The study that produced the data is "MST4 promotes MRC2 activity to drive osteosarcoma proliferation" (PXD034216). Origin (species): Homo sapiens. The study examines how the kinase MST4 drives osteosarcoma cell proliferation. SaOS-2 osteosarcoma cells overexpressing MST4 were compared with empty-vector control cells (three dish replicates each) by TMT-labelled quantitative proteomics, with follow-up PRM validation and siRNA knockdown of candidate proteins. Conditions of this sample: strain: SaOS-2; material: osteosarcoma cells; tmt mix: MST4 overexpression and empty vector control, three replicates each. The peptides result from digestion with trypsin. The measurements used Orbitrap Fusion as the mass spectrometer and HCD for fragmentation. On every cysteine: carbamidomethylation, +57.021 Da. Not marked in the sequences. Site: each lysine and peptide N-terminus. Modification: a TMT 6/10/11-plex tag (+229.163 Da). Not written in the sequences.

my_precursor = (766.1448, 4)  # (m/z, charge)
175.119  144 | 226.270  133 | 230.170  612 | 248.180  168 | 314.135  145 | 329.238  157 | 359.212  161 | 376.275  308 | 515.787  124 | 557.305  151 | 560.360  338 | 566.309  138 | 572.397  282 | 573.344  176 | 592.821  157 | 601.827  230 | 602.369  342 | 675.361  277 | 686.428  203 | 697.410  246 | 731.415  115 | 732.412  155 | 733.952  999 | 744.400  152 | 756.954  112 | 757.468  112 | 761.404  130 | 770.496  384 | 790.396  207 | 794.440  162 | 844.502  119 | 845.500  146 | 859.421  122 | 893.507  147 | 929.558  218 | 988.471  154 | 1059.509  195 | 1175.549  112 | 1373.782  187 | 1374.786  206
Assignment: AHIQDVHTAFLQPTDVAEDNVNELR
Probability: 90%
Calculated monoisotopic mass: 3060.5468 Da; Error: +1.1 ppm; Explained intensity: 34%; Bond coverage: 11 of 24; Source protein: Zinc finger protein 462 (ZNF462, Q96JM2); Organism: Homo sapiens
Annotation:
175.119  144 (y1+) | 226.270  133 (?) | 230.170  612 (whole tag) | 248.180  168 (?) | 314.135  145 (int. PTD) | 329.238  157 (?) | 359.212  161 (?) | 376.275  308 (?) | 515.787  124 (b7++) | 557.305  151 (b8-H2O++) | 560.360  338 (?) | 566.309  138 (b8++) | 572.397  282 (?) | 573.344  176 (?) | 592.821  157 (b9-H2O++) | 601.827  230 (b9++) | 602.369  342 (?) | 675.361  277 (b10++) | 686.428  203 (?) | 697.410  246 (?) | 731.415  115 (?) | 732.412  155 (?) | 733.952  999 (?) | 744.400  152 (y6+) | 756.954  112 (?) | 757.468  112 (?) | 761.404  130 (?) | 770.496  384 (?) | 790.396  207 (?) | 794.440  162 (b5+) | 844.502  119 (?) | 845.500  146 (?) | 859.421  122 (y7+) | 893.507  147 (b6+) | 929.558  218 (?) | 988.471  154 (y8+) | 1059.509  195 (y9+) | 1175.549  112 (?) | 1373.782  187 (?) | 1374.786  206 (?)